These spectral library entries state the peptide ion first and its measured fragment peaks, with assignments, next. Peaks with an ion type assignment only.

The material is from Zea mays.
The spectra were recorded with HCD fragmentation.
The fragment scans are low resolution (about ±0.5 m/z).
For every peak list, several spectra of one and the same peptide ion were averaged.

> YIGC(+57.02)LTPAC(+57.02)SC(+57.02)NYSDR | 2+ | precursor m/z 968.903
1229.6 (100) "y_10"
1230.5 (57) "y_10 M+1"
1330.6 (25) "y_11"
249.2 (20) "a_2"
1331.6 (15) "y_11 M+1"
1443.7 (10) "y_12"
1061.4 (9) "y_8"
901.4 (8) "y_7"
1444.7 (7) "y_12 M+1"
1660.7 (6) "y_14"
1132.6 (5) "y_9"
1661.8 (5) "y_14 M+1"
1062.4 (5) "y_8 M+1"
1212.5 (5) "y_10-NH3"
690.4 (4) "b_6-H2O"
334.2 (4) "b_3"
377.2 (4) "y_3"
1133.5 (3) "y_9 M+1"
1213.5 (3) "y_10-NH3 M+1"
654.4 (3) "y_5"
1211.6 (3) "y_10-H2O"
P(correct): 99%

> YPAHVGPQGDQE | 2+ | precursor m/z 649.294
568.2 (100) "b_5"
259.0 (97) "y_2-NH3"
1022.4 (74) "b_10"
511.6 (62) "b_10++"
850.3 (60) "b_8"
625.2 (55) "b_6"
469.1 (44) "b_4"
540.1 (43) "a_5"
1023.3 (42) "b_10 M+1"
575.9 (37) "b_11++"
441.1 (33) "a_4"
233.1 (29) "a_2"
276.0 (28) "y_2"
148.1 (28) "y_1"
244.0 (26) "b_2-NH3"
640.3 (24) "precursor-H2O++"
P(correct): 99%